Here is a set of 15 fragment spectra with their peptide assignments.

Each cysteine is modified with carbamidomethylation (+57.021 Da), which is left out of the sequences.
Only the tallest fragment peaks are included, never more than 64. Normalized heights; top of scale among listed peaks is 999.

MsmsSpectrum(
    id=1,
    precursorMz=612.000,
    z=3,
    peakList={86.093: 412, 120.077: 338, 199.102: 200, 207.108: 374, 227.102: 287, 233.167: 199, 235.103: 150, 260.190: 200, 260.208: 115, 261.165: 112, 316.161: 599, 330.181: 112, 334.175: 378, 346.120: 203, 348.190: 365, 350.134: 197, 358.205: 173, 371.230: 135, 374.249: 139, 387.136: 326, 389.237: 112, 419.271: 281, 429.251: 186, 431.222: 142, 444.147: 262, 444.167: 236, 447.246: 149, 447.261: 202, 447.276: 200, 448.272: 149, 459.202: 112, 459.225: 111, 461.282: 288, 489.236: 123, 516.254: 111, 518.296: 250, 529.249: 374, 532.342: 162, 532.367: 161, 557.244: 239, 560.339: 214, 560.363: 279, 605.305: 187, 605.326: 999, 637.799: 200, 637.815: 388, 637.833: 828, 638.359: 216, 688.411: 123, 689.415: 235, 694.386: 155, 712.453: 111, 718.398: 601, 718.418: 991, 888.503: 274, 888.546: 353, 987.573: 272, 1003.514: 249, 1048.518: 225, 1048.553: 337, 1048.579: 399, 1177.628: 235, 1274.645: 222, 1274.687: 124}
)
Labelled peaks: y3 +ELK 389.237, y5 +SE 605.305, y6 +L 718.398, y8 +GI 888.503, y9 +C 1048.518, y11 +PE 1274.645, y11++ 637.815, b3 +VSF 334.175, b4 +L 447.261, b5 +I 560.339, y3-H2O 371.230, y9-NH3++ 516.254, b3-H2O 316.161, b4-H2O 429.251, int(SFL-H2O) 330.181, int(SFL) 348.190
Proposed sequence: VSFLIPECGILSEELK, secure
PTMs: only the fixed ones | Bonds covered: 8 of 15

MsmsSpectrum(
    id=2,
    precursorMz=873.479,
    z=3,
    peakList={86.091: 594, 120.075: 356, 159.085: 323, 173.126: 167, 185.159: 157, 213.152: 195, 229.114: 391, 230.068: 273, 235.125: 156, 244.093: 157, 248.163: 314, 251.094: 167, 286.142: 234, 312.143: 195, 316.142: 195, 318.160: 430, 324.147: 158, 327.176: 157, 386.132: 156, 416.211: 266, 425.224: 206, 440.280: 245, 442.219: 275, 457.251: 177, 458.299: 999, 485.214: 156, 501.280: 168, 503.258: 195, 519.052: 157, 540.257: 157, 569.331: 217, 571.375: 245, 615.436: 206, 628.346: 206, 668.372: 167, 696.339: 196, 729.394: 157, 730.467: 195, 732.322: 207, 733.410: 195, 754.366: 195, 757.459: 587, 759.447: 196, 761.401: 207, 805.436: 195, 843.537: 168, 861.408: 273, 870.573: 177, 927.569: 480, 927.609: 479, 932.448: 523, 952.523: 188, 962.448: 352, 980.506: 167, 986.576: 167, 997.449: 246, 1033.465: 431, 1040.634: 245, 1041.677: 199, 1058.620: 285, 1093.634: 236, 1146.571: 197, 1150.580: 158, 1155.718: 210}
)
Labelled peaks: y2 +TK 248.163, y4 +PL 458.299, y5 +L 571.375, y6 +W 757.459, y8 +GL 927.569, y9 +I 1040.634, b2 +VE 229.114, b3 +G 286.142, b13++ 754.366, y4-H2O 440.280
Proposed sequence: VEGFLTPNKYDNEAIGLWLPLTK, probable
PTMs: none | Bonds covered: 9 of 22

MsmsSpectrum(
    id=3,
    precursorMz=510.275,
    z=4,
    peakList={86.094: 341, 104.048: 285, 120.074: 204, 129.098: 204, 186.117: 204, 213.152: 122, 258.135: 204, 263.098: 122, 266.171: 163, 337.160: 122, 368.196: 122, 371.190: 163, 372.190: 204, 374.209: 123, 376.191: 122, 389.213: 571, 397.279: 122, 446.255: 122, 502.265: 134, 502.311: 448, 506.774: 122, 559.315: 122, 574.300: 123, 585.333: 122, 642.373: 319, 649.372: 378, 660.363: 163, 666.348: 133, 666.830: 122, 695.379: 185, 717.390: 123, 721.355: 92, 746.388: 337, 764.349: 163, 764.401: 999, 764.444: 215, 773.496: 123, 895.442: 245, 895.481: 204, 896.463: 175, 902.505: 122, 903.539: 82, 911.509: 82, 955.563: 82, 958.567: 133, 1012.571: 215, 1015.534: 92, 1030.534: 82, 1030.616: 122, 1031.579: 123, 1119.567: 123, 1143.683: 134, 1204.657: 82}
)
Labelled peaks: y3 +NQK 389.213, y5 +FI 649.372, y6 +D 764.401, y7 +M 895.442, b8 902.505, y3-NH3 372.190, y6-H2O 746.388, y9-NH3 1119.567, int(PYL) 374.209, int(DFI) 376.191, int(PYLTLE) 717.390
Proposed sequence: GKPYLTLEQLMDFINQK, probable
PTMs: none | Bonds covered: 5 of 16

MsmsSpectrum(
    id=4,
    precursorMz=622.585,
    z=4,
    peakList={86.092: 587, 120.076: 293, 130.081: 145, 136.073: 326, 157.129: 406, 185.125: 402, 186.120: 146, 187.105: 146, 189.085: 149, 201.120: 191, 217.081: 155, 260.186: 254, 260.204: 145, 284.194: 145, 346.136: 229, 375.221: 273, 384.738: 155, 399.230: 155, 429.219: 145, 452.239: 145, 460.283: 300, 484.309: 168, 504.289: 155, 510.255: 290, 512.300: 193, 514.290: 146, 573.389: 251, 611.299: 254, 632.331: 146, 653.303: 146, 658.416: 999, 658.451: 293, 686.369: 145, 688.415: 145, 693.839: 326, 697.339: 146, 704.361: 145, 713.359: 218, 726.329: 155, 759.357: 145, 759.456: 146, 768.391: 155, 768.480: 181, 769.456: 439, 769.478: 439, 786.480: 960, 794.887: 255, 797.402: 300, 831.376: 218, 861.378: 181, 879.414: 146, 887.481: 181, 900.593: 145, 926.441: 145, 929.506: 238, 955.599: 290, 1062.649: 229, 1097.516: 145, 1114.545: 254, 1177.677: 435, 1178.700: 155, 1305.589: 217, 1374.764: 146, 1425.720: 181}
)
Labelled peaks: y3 +DLK 375.221, y6 +GLL 658.416, y7 +Q 786.480, y21+++ 768.391, b2 +AL 185.125, b3 +V 284.194, b11 1114.545, b14++ +PVD 713.359, b15++ +Y 794.887, y7-NH3 769.456, y7-H2O++ 384.738, b6-H2O 611.299, b11-NH3 1097.516, Imm-Y 136.073
Proposed sequence: ALVSEEGEGKNPVDYIQGLLDLK, probable
PTMs: none | Bonds covered: 8 of 22

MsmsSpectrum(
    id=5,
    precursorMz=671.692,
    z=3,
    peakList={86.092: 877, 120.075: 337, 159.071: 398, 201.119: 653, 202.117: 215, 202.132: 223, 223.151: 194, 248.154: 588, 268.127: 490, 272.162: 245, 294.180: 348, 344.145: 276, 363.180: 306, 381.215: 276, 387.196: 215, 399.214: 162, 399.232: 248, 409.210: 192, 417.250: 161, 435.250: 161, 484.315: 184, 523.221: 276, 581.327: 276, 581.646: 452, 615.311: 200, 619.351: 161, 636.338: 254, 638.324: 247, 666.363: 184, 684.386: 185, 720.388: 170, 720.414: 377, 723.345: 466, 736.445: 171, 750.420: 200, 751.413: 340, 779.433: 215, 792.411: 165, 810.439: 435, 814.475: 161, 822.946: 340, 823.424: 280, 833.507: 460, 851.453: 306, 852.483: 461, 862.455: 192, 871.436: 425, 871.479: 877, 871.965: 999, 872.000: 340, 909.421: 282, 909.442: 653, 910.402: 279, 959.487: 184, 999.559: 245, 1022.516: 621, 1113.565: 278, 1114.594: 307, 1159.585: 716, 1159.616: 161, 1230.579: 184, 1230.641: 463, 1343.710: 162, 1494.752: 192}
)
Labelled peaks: y4 523.221, y6 +SL 723.345, y7 +W 909.421, y8 +I 1022.516, y10 +AH 1230.579, y15++ 871.436, b3 +TGL 272.162, y15-H2O++ 862.455
Proposed sequence: TGLPSTLLAHIWSLCDTK, probable
PTMs: only the fixed ones | Bonds covered: 6 of 17

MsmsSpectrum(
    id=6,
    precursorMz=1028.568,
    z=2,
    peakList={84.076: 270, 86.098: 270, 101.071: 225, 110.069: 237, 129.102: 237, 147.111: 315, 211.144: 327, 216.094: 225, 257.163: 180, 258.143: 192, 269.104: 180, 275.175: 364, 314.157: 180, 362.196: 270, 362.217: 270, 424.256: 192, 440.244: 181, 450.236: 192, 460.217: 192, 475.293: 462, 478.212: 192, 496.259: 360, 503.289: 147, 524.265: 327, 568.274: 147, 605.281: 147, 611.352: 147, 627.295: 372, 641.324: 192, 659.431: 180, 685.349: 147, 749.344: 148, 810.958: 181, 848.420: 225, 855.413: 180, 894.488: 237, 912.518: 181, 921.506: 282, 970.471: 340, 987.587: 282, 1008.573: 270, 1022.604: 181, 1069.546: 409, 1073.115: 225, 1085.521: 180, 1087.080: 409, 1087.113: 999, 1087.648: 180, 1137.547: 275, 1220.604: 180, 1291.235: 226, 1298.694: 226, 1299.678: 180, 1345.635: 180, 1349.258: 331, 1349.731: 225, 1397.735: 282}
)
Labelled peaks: y1 +K 147.111, y2 +Q 275.175, y4 +LS 475.293, y10 987.587, b5 496.259, b6 +M 627.295, y1-H2O 129.102, y2-H2O 257.163, y2-NH3 258.143, b12-H2O++ 605.281, Imm-L/I 86.098, Imm-Q 101.071, Imm-H 110.069
Proposed sequence: TLGSHMSQQVSAAVALLSQK, probable
PTMs: none | Bonds covered: 6 of 19

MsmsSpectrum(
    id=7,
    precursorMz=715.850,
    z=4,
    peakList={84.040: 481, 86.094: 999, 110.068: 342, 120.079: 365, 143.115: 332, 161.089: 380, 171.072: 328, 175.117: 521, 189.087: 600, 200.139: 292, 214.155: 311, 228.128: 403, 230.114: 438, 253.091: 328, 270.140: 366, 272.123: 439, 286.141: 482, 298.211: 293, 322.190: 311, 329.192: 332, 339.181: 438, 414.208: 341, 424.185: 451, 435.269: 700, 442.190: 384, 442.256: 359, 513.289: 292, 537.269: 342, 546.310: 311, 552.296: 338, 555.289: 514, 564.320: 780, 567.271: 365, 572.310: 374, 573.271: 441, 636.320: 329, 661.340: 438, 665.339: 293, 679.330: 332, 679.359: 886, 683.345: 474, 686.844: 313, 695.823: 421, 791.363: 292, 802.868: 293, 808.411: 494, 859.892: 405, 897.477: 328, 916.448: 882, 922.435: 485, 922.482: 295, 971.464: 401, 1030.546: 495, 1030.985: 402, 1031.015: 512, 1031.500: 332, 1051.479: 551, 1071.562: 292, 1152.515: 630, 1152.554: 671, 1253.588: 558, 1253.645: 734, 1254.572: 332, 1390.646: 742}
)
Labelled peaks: y1 +R 175.117, y2 +F 322.190, y3 +L 435.269, y4 +E 564.320, y5 +D 679.330, y7 +NE 922.435, y8 +E 1051.479, y9 +T 1152.515, y10 +T 1253.588, y11 +H 1390.646, y11++ 695.823, y13++ +VD 802.868, y14++ +N 859.892, y15++ +L 916.448, y17++ +TQ 1030.985, b2 +ST 189.087, y4-H2O 546.310, y5-H2O 661.340, y6-NH3 791.363, y16-H2O++ 971.464, b3-H2O 270.140, b5-H2O 442.190, b6-H2O 555.289, b7-H2O 683.345, a2 161.089, int(TQ) 230.114, int(DGL) 286.141, Imm-L/I 86.094, Imm-F 120.079
Proposed sequence: STVDGLQVTQLNVDHTTENEDELFR, secure
PTMs: none | Bonds covered: 15 of 24

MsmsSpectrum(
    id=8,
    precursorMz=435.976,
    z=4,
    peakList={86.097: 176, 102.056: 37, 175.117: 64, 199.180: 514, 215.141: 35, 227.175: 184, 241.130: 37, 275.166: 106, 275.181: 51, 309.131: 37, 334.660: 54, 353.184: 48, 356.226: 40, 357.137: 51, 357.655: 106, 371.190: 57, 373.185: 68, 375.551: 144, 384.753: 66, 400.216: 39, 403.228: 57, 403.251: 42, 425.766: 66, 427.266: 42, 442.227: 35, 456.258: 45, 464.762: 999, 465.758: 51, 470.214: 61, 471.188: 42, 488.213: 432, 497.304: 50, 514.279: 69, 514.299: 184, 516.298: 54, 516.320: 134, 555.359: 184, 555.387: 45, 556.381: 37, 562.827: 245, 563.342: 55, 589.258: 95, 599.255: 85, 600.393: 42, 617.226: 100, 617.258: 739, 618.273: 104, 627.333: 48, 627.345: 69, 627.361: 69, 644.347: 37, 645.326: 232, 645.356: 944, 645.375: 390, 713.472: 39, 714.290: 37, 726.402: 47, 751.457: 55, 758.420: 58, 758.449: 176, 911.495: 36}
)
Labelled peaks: y1 +R 175.117, y5 555.359, y7++ +GR 384.753, y8++ +C 464.762, y9++ +V 514.299, y10++ +P 562.827, y10+++ 375.551, y11++ +E 627.345, b3 +TRD 373.185, b4 +D 488.213, b5 +E 617.258, b5++ 309.131, b6++ +P 357.655, y7-NH3 751.457, y8-NH3 911.495, b2-NH3 241.130, b4-NH3 471.188, a5 589.258, Imm-L/I 86.097, Imm-E 102.056
Proposed sequence: TRDDEPVCGRPLGIR, secure
PTMs: only the fixed ones | Bonds covered: 8 of 14

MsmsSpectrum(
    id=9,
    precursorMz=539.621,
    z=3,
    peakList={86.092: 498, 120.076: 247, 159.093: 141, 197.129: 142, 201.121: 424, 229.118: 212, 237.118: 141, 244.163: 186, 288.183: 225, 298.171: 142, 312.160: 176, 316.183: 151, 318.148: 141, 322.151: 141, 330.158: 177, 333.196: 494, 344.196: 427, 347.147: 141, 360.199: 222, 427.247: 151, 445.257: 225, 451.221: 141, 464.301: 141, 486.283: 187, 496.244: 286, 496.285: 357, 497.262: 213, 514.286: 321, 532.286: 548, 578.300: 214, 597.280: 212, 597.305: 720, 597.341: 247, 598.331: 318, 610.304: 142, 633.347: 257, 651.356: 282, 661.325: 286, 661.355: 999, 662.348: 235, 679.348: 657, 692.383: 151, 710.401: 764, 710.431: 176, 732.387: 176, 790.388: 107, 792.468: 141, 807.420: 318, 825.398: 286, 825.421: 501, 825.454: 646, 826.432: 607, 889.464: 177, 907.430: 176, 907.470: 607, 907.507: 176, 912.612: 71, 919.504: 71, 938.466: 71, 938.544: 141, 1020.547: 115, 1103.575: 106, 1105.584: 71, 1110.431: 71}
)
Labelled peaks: y2 +WK 333.196, y4 +TY 597.305, y5 +L 710.401, y6 +D 825.421, b3 +TPV 298.171, b4 +F 445.257, b5 +S 532.286, b6 +F 679.348, b8 +LD 907.470, b9 +L 1020.547, y5-H2O 692.383, y6-H2O 807.420, y9-NH3++ 578.300, b6-H2O 661.325, b8-H2O 889.464, b10-H2O 1103.575, a6 651.356, Imm-W 159.093
Proposed sequence: TPVFSFLDLTYWK, secure
PTMs: none | Bonds covered: 8 of 12

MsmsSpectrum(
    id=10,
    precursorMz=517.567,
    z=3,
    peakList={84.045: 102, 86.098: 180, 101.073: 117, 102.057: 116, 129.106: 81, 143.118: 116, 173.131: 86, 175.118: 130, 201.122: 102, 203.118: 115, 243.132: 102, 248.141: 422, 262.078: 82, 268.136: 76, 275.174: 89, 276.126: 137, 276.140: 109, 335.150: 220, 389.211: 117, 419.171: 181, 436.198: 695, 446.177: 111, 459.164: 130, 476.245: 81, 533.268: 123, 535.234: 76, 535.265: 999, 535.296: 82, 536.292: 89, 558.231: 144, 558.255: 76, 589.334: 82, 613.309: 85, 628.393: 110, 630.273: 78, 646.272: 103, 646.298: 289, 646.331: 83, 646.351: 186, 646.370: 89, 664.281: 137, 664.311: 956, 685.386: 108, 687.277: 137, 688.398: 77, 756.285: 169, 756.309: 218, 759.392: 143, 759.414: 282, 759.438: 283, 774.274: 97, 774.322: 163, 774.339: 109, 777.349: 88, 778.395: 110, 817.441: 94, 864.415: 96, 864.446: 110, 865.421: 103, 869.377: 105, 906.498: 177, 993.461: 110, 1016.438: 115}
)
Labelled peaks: y1 +R 175.118, y2 +C 335.150, y3 +T 436.198, y4 +V 535.265, y4++ 268.136, y5 +E 664.311, y7 +SL 864.415, y8 +E 993.461, b5 459.164, b6 +V 558.231, b7 +E 687.277, b8 +S 774.322, b10 +LE 1016.438, y3-NH3 419.171, y5-H2O 646.298, y6-H2O 759.392, b8-H2O 756.309, b9-H2O 869.377, int(SL) 201.122, int(LE) 243.132, Imm-E-H2O 84.045, Imm-L/I 86.098, y7 isotope 865.421
Proposed sequence: GPSGCVESLEVTCR, secure
PTMs: only the fixed ones | Bonds covered: 9 of 13

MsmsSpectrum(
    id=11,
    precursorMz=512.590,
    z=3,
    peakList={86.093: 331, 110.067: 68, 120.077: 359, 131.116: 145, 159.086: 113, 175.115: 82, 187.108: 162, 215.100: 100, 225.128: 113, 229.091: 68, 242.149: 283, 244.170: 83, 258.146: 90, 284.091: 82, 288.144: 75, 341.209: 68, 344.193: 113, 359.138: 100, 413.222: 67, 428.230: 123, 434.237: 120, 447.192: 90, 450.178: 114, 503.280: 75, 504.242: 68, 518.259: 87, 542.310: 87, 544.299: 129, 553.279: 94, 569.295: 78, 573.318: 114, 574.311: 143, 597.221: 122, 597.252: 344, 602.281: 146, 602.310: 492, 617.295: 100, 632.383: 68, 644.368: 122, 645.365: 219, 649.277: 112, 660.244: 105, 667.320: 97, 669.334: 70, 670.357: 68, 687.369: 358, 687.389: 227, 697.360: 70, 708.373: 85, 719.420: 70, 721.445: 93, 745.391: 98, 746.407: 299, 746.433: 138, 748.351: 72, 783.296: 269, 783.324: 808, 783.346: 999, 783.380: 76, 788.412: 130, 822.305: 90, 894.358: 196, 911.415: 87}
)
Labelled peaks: y4 503.280, y6 +PS 687.369, y6++ 344.193, y7 +T 788.412, b2 +DV 215.100, b6 649.277, b7 +V 748.351, y2-NH3 258.146, a2 187.108
Proposed sequence: DVFASEVTPSDLQK, probable
PTMs: none | Bonds covered: 5 of 13

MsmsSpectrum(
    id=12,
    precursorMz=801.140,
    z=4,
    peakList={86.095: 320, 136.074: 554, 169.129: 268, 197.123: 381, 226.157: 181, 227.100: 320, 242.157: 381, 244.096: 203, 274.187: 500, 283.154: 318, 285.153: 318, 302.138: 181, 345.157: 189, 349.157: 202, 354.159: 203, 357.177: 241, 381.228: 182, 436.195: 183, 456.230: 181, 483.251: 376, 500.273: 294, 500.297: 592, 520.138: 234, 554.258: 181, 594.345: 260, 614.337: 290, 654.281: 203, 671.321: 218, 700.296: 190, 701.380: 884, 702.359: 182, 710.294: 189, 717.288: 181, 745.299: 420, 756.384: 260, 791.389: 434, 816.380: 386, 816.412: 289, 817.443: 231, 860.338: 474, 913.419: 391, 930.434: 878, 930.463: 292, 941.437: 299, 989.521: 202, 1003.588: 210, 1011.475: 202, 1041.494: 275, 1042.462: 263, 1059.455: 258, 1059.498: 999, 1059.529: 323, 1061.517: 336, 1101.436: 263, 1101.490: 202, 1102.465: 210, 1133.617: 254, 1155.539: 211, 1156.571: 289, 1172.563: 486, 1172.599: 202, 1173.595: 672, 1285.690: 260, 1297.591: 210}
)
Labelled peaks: y2 +VR 274.187, y5 +NPE 614.337, y7 +DS 816.380, y8 +N 930.434, y9 +E 1059.455, y10 +I 1172.563, b3 +LQD 357.177, b8 941.437, b9 +C 1101.436, b11 +PV 1297.591, y4-NH3 483.251, y8-NH3 913.419, y9-NH3 1042.462, y10-NH3 1155.539, b5-NH3++ 283.154, int(CPVV) 456.230, int(DDEC) 520.138, Imm-L/I 86.095, Imm-Y 136.074
Proposed sequence: LQDPKDDECPVVNAYATLIENDSNPEVR, probable
PTMs: only the fixed ones | Bonds covered: 10 of 27

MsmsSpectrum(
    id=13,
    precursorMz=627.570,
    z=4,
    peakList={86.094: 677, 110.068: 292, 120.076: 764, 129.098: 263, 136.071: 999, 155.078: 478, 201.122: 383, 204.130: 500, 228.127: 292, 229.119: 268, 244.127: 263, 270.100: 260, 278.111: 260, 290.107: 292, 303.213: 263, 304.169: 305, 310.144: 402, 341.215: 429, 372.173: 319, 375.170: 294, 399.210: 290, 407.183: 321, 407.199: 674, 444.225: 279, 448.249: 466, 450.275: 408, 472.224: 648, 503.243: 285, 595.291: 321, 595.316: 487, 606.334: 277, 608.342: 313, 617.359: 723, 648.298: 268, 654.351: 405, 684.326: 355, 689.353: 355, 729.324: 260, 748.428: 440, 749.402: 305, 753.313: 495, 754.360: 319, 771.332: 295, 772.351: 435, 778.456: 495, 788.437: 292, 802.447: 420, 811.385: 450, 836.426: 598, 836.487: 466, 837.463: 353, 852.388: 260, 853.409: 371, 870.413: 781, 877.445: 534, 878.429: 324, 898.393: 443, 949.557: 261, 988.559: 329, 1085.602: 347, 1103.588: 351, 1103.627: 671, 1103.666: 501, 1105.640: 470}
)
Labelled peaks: y4 450.275, y9 949.557, y11 +PG 1103.627, b3 +YGG 278.111, b4 +P 375.170, b5 +P 472.224, b8 +PDS 771.332, b9 +V 870.413, y10-H2O 988.559, y11-H2O 1085.602, b8-H2O 753.313, b9-H2O 852.388, a5 444.225, precursor+++ 836.426, int(FVG) 304.169, int(PPD) 310.144, int(PPPD) 407.199, Imm-L/I 86.094
Proposed sequence: YGGPPPDSVYSGVQPGIGTEVFVGK, probable
PTMs: none | Bonds covered: 8 of 24

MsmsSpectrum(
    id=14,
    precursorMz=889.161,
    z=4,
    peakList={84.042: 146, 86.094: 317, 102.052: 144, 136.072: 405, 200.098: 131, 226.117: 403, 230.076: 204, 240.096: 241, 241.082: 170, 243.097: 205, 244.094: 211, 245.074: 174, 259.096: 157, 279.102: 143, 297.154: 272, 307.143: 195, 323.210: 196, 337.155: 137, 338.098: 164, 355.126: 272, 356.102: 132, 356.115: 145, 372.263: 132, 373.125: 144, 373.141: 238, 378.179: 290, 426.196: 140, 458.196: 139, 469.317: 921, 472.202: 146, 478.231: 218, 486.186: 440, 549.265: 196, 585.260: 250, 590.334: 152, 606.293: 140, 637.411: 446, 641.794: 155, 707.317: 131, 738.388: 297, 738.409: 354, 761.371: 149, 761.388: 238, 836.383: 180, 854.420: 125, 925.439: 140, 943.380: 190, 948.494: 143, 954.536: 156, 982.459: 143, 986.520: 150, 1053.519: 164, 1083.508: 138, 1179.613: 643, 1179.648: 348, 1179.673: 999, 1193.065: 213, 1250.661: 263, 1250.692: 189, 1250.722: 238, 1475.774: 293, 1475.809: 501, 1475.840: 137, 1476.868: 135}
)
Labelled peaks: y3 +PKK 372.263, y4 +P 469.317, y6 +PA 637.411, y9 +EST 954.536, y11 +PQ 1179.648, y11++ 590.334, y12 +A 1250.661, y14 +PQ 1475.774, y14++ 738.388, y21++ 1193.065, b2 +(ac)-AE 243.097, b4 +QD 486.186, b5 +V 585.260, b8 +END 943.380, int(PPK) 323.210, int(EQD-H2O) 355.126, int(EQD) 373.141, Imm-L/I 86.094
Proposed sequence: (ac)-AEQDVENDLLDYDEEEEPQAPQESTPAPPKK, probable
PTMs: acetylation on the N-terminus | Bonds covered: 12 of 30

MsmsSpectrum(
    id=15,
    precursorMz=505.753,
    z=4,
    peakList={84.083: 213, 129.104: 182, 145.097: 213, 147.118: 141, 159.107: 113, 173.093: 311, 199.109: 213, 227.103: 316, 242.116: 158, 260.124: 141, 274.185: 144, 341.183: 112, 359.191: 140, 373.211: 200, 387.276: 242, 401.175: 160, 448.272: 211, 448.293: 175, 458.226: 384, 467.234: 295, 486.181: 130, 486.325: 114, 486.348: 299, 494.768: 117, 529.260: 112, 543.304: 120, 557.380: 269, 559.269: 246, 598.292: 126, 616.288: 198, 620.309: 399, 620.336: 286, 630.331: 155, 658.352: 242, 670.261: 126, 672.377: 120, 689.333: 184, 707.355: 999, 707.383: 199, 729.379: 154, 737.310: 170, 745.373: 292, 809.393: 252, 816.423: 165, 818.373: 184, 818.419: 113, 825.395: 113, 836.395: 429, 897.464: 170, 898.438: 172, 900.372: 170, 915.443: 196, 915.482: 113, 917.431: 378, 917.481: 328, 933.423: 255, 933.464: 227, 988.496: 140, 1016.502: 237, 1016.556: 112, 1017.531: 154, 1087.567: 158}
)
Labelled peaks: y4 448.272, y6 +GD 620.336, y7 +S 707.355, y8 +E 836.395, y9 +P 933.464, y9++ 467.234, b2 +TA 173.093, b3 +S 260.124, b4 +V 359.191, b11 1087.567, y1-H2O 129.104, y7-H2O 689.333, y8-H2O 818.373, y9-H2O 915.443, y9-H2O++ 458.226, b3-H2O 242.116, b4-H2O 341.183, a2 145.097, int(PESGD) 486.181
Proposed sequence: TASVLSKDDVAPESGDTTVK, probable
PTMs: none | Bonds covered: 8 of 19

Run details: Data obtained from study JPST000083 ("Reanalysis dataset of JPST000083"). The biological material was derived from Homo sapiens. Protease: trypsin. The data come from TripleTOF 5600.